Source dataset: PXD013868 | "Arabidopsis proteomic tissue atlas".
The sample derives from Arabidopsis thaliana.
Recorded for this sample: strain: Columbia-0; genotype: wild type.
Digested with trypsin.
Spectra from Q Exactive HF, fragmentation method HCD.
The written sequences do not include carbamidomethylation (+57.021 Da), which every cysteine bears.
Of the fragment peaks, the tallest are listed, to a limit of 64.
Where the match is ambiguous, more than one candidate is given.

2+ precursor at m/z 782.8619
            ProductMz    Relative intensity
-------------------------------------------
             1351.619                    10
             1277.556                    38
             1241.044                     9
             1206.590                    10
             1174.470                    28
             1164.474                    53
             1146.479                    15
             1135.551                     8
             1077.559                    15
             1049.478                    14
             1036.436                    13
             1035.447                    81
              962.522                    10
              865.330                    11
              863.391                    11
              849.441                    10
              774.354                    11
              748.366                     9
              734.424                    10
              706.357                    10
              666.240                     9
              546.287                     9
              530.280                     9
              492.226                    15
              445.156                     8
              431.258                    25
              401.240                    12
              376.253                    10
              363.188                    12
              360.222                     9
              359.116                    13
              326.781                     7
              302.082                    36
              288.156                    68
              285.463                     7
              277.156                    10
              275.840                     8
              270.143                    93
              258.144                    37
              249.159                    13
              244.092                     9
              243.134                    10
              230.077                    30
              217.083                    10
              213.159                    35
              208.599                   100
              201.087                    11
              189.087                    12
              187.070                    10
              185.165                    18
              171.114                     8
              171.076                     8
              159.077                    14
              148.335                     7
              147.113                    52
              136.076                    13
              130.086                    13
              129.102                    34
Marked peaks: y1+ at 147.11, y3+ at 360.22, y4+ at 431.26, y5+ at 546.29, y7+ at 748.37, y8+ at 863.39, y10+ at 1035.45, y11+ at 1164.47, y12+ at 1277.56, b2+ at 189.09, b3+ at 288.16, b4+ at 401.24, b5+ at 530.28, y1-H2O+ at 129.10, y1-NH3+ at 130.09, y11-H2O+ at 1146.48, b2-H2O+ at 171.08, b3-H2O+ at 270.14, p-NH3++ at 774.35, internal EG-CO at 159.08, internal VL-CO at 185.17, internal EG at 187.07, internal VL at 213.16, internal LE at 243.13
Likeliest peptide: TSVLEGDDMADANVK, probability 0.99
Molecular formula: C63H105N17O27S; Monoisotopic mass: 1563.7087 Da; Error: +0.4 ppm; Intensity explained: 55%; Backbone bonds with an ion: 10 of 14; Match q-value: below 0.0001; Protein: ABC transporter F family member 4 (ABCF4, Q9M1H3); Organism: Arabidopsis thaliana; Precursor neutral mass: 1563.709 Da; Stretches of unproven order: T1-S2, G6-D7, M9-A10, N13-V14